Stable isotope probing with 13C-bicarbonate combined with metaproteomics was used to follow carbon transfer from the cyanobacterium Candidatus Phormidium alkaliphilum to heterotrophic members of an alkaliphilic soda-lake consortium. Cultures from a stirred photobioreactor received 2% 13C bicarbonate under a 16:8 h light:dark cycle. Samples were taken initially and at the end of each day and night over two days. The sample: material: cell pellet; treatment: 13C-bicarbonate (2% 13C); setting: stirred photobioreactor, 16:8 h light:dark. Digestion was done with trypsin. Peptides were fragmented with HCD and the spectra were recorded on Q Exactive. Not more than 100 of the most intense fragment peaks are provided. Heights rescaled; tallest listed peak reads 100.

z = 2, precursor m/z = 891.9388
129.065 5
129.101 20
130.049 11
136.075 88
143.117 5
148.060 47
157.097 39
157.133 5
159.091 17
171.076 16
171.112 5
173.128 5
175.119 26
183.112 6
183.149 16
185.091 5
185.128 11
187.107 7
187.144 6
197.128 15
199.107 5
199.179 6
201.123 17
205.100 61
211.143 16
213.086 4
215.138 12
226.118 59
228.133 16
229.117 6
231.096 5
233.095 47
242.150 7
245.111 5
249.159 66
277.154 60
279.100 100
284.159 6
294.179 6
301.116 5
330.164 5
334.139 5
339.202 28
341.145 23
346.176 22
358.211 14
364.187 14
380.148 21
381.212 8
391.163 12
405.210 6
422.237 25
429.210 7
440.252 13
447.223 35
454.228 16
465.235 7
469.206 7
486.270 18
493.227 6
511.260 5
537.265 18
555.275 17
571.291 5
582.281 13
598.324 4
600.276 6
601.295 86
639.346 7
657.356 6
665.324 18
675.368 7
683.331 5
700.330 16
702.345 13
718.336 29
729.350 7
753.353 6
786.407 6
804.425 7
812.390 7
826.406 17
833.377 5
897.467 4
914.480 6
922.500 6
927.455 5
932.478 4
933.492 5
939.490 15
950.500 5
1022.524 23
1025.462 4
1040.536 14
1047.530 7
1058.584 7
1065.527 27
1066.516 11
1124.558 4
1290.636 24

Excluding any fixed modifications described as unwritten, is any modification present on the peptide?
Modifications to report: none.

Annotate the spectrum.
- 148.06: y1
- 279.10: y2
- 380.15: y3
- 493.23: y4
- 718.34: y6
- 833.38: y7
- 277.15: b2
- 364.19: b3
- 465.24: b4
- 675.37: b6
- 950.50: b8
- 1065.53: b9
- 1290.64: b11
- 130.05: y1-H2O
- 700.33: y6-H2O
- 346.18: b3-H2O
- 447.22: b4-H2O
- 657.36: b6-H2O
- 804.43: b7-H2O
- 932.48: b8-H2O
- 1047.53: b9-H2O
- 249.16: a2
- 922.50: a8
- 339.20: internal PQL
- 341.15: internal QDP
- 358.21: internal PLF
- 391.16: internal FQD
- 440.25: internal PQLT
- 454.23: internal DPQL
- 469.21: internal QDPQ
- 486.27: internal PLFQ
- 571.29: internal PQLTM
- 601.30: internal PLFQD
- 136.08: imm Y

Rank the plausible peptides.
YLSTPLFQDPQLTME [firm, 99%]

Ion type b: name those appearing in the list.
b2, b3, b4, b6, b8, b9 and b11.

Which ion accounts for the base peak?
Assignment for m/z 279.100: y2, i.e. the last 2 residues (ME), charge 1+.